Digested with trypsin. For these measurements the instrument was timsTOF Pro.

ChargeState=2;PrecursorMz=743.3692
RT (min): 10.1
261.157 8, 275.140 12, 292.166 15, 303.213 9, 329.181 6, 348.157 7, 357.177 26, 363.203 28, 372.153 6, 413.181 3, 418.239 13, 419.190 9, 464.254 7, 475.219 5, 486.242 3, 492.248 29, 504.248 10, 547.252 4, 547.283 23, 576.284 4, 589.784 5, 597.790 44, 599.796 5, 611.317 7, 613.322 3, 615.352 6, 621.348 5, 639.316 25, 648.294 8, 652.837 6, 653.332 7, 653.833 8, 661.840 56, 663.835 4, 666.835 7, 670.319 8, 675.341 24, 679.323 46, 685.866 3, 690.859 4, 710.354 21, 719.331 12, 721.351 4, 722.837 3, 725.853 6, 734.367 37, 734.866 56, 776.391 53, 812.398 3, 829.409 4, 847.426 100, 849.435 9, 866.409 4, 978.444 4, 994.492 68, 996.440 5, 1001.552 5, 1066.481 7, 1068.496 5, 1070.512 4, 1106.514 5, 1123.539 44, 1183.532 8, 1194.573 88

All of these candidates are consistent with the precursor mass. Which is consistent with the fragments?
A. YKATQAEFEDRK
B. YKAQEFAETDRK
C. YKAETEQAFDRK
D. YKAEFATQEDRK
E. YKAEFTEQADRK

YKAEFATQEDRK (D).

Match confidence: confident, 99%
Annotation: {"y2": 303.213, "y3": 418.239, "y4": 547.283, "y5": 675.341, "y6": 776.391, "y7": 847.426, "y8": 994.492, "y9": 1123.539, "y10": 1194.573, "y10^2": 597.790, "y11^2": 661.840, "b2": 292.166, "b3": 363.203, "b4": 492.248, "b5": 639.316, "b6": 710.354, "b9": 1068.496, "b10": 1183.532, "b11^2": 670.319, "y7-18": 829.409, "y9-17": 1106.514, "y11-18^2": 652.837, "y11-17^2": 653.332, "b2-17": 275.140, "b4-17": 475.219, "a4": 464.254, "a5": 611.317, "prec-18^2": 734.367, "prec-17^2": 734.866, "internal-KAE": 329.181, "internal-AEF": 348.157, "internal-AEFA": 419.190, "y11-17^2+i": 653.833}